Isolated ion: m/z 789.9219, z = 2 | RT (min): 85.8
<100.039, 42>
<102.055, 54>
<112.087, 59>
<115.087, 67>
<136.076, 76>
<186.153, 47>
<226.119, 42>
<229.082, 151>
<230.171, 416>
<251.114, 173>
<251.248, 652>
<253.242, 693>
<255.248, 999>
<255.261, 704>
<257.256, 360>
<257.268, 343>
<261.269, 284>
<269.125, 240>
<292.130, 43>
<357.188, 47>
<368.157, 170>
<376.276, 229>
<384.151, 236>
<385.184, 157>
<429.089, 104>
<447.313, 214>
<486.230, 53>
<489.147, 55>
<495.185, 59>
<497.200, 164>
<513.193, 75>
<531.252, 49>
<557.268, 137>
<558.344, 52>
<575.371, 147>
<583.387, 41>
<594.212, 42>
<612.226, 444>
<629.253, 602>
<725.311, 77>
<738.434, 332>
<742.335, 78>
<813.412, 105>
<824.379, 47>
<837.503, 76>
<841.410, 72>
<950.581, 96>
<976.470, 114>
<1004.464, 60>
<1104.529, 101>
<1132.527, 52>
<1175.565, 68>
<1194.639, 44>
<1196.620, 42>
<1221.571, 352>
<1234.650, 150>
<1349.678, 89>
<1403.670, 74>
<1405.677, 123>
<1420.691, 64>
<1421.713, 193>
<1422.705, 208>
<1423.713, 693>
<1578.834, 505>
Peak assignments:
376.276 → y1
447.313 → y2
575.371 → y3
738.434 → y4
837.503 → y5
950.581 → y6
100.039 → b1
229.082 → b2
385.184 → b3
629.253 → b5
742.335 → b6
841.410 → b7
1004.464 → b8
1132.527 → b9
558.344 → y3-17
368.157 → b3-17
497.200 → b4-17
612.226 → b5-17
725.311 → b6-17
824.379 → b7-17
357.188 → a3
813.412 → a7
976.470 → a8
1104.529 → a9
1578.834 → p
102.055 → imm(E)
112.087 → imm(R-17)
136.076 → imm(Y)
230.171 → cleaved tag
Top candidate: (+42.01)-GEREDLVYQAK(+229.16)
Assignment confidence: firm, 99%
Other contenders: none
PTMs: acetylation on the N-terminus and a TMT 6/10/11-plex tag on K11
Molecular formula: C66[13C]4H112N17[15N]O23
Intensity explained: 38%
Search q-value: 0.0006
Order not shown by the fragments: E4-D5

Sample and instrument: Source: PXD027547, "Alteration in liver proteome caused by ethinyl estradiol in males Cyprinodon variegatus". Origin (species): Cyprinodon variegatus. Sample conditions: run type: fraction series; material: liver; sex: male; TMT mix: 5 ethinyl estradiol 100 ng/L pools and 5 solvent control (DMSO) pools; time: 7 days exposure. The protease used was trypsin. The mass spectrometer used for acquisition was LTQ Orbitrap Elite.